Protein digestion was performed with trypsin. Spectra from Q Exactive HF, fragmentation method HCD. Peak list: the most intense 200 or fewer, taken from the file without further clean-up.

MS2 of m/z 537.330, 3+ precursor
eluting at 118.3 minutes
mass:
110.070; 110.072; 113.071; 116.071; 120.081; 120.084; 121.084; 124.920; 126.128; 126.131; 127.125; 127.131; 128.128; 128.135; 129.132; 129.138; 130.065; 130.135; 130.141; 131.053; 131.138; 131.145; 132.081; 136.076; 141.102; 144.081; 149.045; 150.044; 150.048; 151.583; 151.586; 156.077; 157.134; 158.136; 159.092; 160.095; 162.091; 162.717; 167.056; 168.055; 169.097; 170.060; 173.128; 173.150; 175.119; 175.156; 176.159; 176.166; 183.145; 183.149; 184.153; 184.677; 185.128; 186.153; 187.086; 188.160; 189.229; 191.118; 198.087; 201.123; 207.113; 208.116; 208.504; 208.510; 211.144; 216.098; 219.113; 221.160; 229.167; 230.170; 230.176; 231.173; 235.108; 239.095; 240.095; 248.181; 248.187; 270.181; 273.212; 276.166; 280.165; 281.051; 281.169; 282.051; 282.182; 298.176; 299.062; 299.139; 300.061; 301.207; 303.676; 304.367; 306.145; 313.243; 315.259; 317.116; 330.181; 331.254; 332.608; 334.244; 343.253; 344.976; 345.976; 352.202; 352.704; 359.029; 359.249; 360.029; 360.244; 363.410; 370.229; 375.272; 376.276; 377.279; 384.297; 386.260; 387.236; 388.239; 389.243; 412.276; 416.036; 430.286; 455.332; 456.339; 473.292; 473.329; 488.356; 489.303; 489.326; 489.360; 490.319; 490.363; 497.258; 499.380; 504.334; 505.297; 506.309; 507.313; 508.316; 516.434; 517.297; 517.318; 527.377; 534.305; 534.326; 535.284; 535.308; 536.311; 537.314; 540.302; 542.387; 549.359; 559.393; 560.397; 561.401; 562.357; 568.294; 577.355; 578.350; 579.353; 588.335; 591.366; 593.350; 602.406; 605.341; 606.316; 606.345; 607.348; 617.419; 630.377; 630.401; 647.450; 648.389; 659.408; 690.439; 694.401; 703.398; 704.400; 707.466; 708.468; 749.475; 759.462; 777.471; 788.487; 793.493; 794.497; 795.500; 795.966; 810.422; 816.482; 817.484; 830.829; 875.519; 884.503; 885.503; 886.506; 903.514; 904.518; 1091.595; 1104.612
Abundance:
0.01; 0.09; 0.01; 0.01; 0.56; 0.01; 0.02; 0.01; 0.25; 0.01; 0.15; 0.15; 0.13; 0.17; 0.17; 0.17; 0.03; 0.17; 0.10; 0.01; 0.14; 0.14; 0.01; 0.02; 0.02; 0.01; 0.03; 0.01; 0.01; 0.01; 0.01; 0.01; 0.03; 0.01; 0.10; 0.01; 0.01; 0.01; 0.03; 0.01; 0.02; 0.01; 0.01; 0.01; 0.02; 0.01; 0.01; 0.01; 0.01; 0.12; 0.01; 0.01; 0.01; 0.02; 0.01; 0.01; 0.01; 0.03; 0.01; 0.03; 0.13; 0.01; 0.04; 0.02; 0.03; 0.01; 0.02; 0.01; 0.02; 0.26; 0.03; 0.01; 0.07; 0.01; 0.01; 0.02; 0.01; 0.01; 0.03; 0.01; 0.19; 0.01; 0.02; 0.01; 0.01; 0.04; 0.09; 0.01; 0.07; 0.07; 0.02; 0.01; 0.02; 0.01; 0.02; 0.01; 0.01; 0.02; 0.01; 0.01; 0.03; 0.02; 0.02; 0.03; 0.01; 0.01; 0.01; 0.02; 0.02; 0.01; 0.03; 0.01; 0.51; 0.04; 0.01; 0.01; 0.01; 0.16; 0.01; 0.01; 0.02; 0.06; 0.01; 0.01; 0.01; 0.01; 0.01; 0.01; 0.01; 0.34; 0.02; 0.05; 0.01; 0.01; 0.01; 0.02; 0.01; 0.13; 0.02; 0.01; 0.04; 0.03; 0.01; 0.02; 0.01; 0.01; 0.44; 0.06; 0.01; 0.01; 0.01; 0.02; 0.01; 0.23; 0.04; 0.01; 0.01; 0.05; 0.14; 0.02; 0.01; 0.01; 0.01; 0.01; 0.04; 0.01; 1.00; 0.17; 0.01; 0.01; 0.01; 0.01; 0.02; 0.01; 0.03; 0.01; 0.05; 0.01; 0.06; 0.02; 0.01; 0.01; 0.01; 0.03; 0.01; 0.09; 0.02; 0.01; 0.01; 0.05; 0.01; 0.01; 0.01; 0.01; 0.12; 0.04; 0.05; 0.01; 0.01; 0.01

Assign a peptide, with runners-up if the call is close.
(tmt)-ASFAPISFAIK(tmt) (prob. 0.99)

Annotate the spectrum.
606.345 is b4; 120.081 is immonium F; 376.276 is y1; 535.308 is b3; 489.360 is y2; 230.170 is intact tag; 126.128 is tag reporter; 560.397 is y3; 280.165 is int. PIS-H2O; 607.348 is b4 13C; 130.135 is tag reporter; 128.135 is tag reporter; 129.132 is tag reporter; 129.138 is tag reporter; 388.239 is b2; 127.131 is tag reporter; 127.125 is tag reporter; 131.145 is tag reporter; 131.138 is tag reporter; 578.350 is a4; 507.313 is a3; 207.113 is int. SF-CO; 128.128 is tag reporter; 183.149 is int. PI-CO; 885.503 is b7-H2O; 130.141 is tag reporter; 794.497 is y5; 301.207 is b1; 235.108 is int. SF; 536.311 is b3 13C; 707.466 is y4; 816.482 is b6; 903.514 is b7; 490.363 is y2 13C; 703.398 is b5; 561.401 is y3 13C; 377.279 is y1 13C; 517.297 is b3-H2O; 886.506 is b7-H2O 13C; 298.176 is int. PIS; 191.118 is int. FA-CO; 157.134 is int. AI-CO; 211.144 is int. PI; 788.487 is a6; 273.212 is a1; 201.123 is int. IS; 370.229 is b2-H2O; 690.439 is y4-NH3; 121.084 is immonium F 13C; 169.097 is int. AP; 360.244 is a2; 281.169 is int. PIS-H2O 13C; 141.102 is int. AP-CO; 579.353 is a4 13C; 306.145 is int. SFA; 795.500 is y5 13C; 219.113 is int. FA; 708.468 is y4 13C; 508.316 is a3 13C; 777.471 is y5-NH3; 359.249 is y1-NH3; 389.243 is b2 13C; 817.484 is b6 13C; 231.173 is intact tag 13C; 875.519 is a7; 537.314 is b3 13C2; 588.335 is b4-H2O; 704.400 is b5 13C; 173.128 is int. IS-CO; 208.116 is int. SF-CO 13C; 126.131 is tag reporter; 904.518 is b7 13C; 282.182 is int. API; 185.128 is int. AI; 158.136 is int. AI-CO 13C; 542.387 is y3-H2O; 184.153 is int. PI-CO 13C

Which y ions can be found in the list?
y1, y2, y3, y4 and y5.

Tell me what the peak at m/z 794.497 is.
m/z 794.497, ion y5, the last 5 residues (SFAIK), charge 1+.

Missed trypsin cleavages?
Missed cleavages: none.